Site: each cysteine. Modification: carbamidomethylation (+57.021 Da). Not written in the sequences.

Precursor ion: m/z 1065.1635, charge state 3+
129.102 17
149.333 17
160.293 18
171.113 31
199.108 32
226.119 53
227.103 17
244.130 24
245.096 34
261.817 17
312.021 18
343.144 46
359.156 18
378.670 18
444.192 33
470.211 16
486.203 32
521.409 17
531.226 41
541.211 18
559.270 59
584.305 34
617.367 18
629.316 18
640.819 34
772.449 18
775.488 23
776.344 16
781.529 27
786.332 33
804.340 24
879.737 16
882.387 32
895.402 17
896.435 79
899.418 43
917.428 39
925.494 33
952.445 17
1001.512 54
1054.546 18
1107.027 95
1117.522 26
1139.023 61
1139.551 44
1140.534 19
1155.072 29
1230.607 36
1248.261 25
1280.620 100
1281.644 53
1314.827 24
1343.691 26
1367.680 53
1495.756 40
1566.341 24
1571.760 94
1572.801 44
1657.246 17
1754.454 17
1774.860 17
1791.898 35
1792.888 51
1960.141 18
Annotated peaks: {"y1-18": 129.10, "a2": 171.11, "b2": 199.11, "internal PAG": 226.12, "y5(2+)": 244.13, "internal PMN": 343.14, "b4": 444.19, "internal PM(ox)PQ": 470.21, "internal PGSPM(ox)": 486.20, "b5": 531.23, "y6": 584.31, "y12(2+)": 640.82, "a7": 776.34, "b7-18": 786.33, "b7": 804.34, "y17(2+)": 896.44, "b8-18": 899.42, "b8": 917.43, "y9": 925.49, "y10": 1054.55, "y22(2+)": 1139.02, "b11-18": 1140.53, "y12": 1280.62, "y13": 1367.68, "y17-17": 1774.86}
Ranked matches:
* TPMNSSWLPGSPM(ox)PQAQSPEEGQRPPAGDK - 0.90
Theoretical neutral mass: 3192.4604 Da | Precursor error: +2.6 ppm | Matched intensity: 44% | Cleavages seen: 12 of 29 | Species: Homo sapiens | Neutral mass: 3192.469 Da | Residues whose order the peaks leave open: T1-P2, M3-N4, S6-W7, P9-M13, P14-Q17, P19-E20, G22-R24, P26-K30

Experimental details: This one is from Homo sapiens. The sample: clinical group: histologically normal; time: adult; material: CD8+ T cells; extract: SDS-PAGE gel protein fractionation; method: gel fractionation, LTQ Orbitrap Elite; fraction: 06. Cleavage enzyme: trypsin. How were the ions fragmented? By HCD.